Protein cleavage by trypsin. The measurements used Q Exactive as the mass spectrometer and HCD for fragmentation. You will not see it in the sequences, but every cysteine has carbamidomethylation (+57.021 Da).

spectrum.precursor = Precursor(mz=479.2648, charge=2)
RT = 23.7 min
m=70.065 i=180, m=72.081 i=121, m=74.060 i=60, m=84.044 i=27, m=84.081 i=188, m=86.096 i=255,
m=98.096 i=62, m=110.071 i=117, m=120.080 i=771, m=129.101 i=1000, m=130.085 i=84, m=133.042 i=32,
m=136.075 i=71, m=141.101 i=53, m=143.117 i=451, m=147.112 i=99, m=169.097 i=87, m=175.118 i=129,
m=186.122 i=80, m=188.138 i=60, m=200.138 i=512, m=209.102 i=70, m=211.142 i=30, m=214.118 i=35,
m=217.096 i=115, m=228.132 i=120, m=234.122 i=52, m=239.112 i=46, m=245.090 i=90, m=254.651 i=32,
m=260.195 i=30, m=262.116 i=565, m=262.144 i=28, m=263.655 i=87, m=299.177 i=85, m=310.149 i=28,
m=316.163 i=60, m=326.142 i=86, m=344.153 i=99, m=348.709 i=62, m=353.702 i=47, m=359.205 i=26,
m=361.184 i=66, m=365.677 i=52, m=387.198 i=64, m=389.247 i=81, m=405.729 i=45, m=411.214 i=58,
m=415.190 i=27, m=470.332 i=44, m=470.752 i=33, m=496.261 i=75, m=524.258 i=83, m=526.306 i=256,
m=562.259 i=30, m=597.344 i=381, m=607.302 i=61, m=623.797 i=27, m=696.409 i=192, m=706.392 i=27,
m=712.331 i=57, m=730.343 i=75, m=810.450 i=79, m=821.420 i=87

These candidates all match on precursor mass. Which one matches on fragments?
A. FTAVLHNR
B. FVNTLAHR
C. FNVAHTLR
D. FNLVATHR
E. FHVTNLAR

FNVAHTLR, choice C. The b and y ion matches total 3 for A, 6 for B, 12 for C, 6 for D and 3 for E.

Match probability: 99%
Ions assigned: imm V at 72.081, imm T at 74.060, imm L/I at 86.096, imm H at 110.071, imm F at 120.080, y1 at 175.118, internal NV-CO at 186.122, internal AH at 209.102, internal NV at 214.118, a2 at 234.122, internal HT at 239.112, b2-NH3 at 245.090, y4-H2O++ at 254.651, b2 at 262.116, y4++ at 263.655, y5++ at 299.177, internal AHT at 310.149, b3-NH3 at 344.153, y6++ at 348.709, b3 at 361.184, y3 at 389.247, y7++ at 405.729, b4-NH3 at 415.190, prec-NH3++ at 470.752, y4 at 526.306, y5 at 597.344, y6 at 696.409, y7 at 810.450